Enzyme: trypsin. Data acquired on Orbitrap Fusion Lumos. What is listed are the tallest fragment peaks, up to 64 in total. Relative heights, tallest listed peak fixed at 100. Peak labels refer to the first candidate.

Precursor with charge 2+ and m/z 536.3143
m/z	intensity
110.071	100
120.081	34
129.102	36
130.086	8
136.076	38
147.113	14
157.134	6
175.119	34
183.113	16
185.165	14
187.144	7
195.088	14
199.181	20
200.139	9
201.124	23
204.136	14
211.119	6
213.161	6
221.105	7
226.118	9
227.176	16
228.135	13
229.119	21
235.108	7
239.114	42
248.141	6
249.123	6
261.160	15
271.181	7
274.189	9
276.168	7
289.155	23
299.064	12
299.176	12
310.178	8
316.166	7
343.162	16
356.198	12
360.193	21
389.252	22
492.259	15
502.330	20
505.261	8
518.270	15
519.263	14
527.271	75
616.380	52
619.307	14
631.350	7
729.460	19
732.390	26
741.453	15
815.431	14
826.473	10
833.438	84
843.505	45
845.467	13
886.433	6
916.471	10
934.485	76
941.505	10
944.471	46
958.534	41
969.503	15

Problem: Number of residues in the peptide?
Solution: Residue count: 9.

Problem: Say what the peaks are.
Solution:
y1 175.119
y2 276.168
y3 389.252
y5 616.380
y6 729.460
y7 843.505
y8 958.534
b2 229.119
b3 343.162
y7-NH3 826.473
y8-NH3 941.505
a2 201.124

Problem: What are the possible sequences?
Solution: LDNLNILTR
Probability: 99%

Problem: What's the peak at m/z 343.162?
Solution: Peak m/z 343.162 -> b3: the first 3 residues (LDN), charge 1+.

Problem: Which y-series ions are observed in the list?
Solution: y1, y2, y3, y5, y6, y7 and y8.